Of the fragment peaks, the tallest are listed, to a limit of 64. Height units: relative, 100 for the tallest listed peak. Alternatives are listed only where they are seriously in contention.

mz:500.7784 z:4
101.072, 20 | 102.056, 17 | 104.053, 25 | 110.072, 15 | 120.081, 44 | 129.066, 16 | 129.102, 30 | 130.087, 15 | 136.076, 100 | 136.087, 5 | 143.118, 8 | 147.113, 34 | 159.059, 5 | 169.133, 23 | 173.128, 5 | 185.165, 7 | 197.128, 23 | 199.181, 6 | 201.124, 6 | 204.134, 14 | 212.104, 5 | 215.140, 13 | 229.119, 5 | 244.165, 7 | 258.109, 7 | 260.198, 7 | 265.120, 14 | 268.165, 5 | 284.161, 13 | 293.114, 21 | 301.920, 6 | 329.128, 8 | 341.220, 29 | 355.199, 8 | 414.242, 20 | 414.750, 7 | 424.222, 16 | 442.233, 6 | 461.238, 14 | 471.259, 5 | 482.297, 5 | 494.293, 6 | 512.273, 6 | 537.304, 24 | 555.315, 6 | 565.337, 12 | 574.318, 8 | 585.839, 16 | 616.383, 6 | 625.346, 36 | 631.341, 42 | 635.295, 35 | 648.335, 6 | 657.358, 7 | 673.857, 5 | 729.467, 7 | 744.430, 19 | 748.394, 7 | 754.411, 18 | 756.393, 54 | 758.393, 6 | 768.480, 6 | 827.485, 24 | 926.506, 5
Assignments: y1 +K = 147.113 | y2 +P = 244.165 | y3 +P = 341.220 | y5 +FK = 616.383 | y7 +PN = 827.485 | y7++ = 414.242 | y8++ +N = 471.259 | y11++ +YEL = 673.857 | b3 +SPV = 284.161 | b4 +A = 355.199 | b5 +S = 442.233 | b6 +I = 555.315 | y1-H2O = 129.102 | y1-NH3 = 130.087 | b5-H2O = 424.222 | b6-H2O = 537.304 | internal-PVA = 268.165 | immonium E = 102.056 | immonium F = 120.081 | immonium Y = 136.076
Hits:
- SPVASIVYELNPNFKPPK, probability 0.99
Chemical formula: C94H146N22O26 | Monoisotopic mass: 1999.0779 Da | Precursor mass error: +3.3 ppm | Bonds covered: 11 of 17 | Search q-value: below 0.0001 | From protein: Asparagine--tRNA ligase, cytoplasmic (Nars1, Q8BP47) | Position in protein: 379-396 | Taxon: Mus musculus | Observed mass: 1999.084 Da

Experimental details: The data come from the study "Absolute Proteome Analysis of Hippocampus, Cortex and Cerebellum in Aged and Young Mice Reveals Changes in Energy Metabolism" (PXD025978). Sampled organism(s): Mus musculus. Experimental condition: strain: C57BL/10J; extract: SDS lysate, MED FASP LysC and trypsin digest. Digested with trypsin. Recorded with HCD fragmentation (instrument: Q Exactive HF).